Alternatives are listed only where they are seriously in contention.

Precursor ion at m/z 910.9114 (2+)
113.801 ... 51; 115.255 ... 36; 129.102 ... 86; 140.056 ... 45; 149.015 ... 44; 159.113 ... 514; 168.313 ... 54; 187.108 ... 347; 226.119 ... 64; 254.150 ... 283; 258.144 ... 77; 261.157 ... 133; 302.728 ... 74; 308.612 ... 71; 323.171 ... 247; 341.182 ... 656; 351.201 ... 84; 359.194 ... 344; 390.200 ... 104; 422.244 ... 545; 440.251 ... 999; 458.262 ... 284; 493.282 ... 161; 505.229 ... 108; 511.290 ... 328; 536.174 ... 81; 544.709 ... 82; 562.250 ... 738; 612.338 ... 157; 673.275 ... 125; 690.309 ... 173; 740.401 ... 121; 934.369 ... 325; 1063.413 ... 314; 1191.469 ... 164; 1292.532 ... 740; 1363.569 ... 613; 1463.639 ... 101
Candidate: SVATVATQEDEQGDENK
Estimated confidence: 99%
Share of listed intensity explained: 79%
Protein match: Sodium- and chloride-dependent glycine transporter 2 (SLC6A5, Q9Y345)
Protein positions: 173-189
Species: Homo sapiens
Observed mass: 1819.808 Da
Order not fixed by the main ion series: S1-V2, D10-E11, N16-K17
Ions assigned:
129.102 y1-H2O
159.113 a2
187.108 b2
258.144 b3
261.157 y2
341.182 b4-H2O
359.194 b4
390.200 y3
440.251 b5-H2O
458.262 b5
505.229 y4
511.290 b6-H2O
562.250 y5
612.338 b7-H2O
673.275 y6-NH3
690.309 y6
740.401 b8-H2O
934.369 y8
1063.413 y9
1191.469 y10
1292.532 y11
1363.569 y12

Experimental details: The material is from Homo sapiens. MS2 fragmentation method: HCD.